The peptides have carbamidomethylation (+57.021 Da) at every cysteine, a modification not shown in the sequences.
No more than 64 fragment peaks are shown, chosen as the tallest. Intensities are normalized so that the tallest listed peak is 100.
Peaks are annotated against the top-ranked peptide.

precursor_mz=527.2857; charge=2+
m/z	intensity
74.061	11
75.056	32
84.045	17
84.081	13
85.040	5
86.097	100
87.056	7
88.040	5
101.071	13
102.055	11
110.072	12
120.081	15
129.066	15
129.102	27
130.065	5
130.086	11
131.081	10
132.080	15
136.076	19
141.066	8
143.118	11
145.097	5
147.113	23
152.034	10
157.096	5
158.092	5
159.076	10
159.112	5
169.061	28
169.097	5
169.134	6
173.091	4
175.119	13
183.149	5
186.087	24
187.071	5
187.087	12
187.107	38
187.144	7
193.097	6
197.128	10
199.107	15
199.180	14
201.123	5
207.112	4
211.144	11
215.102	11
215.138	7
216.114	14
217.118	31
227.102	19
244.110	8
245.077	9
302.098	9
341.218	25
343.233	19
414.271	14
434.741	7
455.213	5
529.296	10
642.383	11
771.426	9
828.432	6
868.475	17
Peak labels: y1+ +K (147.11), y3+ +PV (343.23), y4+ +A (414.27), y5+ +D (529.30), y6+ +I (642.38), y7+ +E (771.43), y8+ +P (868.48), y8++ (434.74), b2+ +GQ (186.09), y1-H2O+ (129.10), y1-NH3+ (130.09), b2-NH3+ (169.06), a2+ (158.09), internal PEID (455.21), immonium E-H2O (84.05), immonium K-NH3 (84.08), immonium L/I (86.10), immonium D (88.04), immonium Q (101.07), immonium E (102.06)
Hits: {"GQPEIDAPVK": "fairly confident"}
Formula: C46H76N12O16
Monoisotopic mass: 1052.5502 Da
Error: +6.3 ppm
Share of listed intensity explained: 42%
Bonds covered: 7 of 9
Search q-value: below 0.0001
Protein: Basal cell adhesion molecule isoform 1 precursor (bcam, A0AB13A3N4)
Protein positions: 426-435
Taxon: Danio rerio
Measured neutral mass: 1052.557 Da
Stretches of unproven order: G1-Q2, P8-V9

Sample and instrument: organism=Danio rerio. Larvae lysed, TCA/acetone precipitation, urea, DTT reduction, iodoacetamide alkylation, trypsin digestion, C18 ZipTip cleanup; Easy-nLC II nanoLC on C18 column coupled to Q Exactive, data-dependent top17, 140 min gradient. Sample details: material: whole larvae; time: 6 days post fertilization. The sample was digested using trypsin. Instrument = Q Exactive.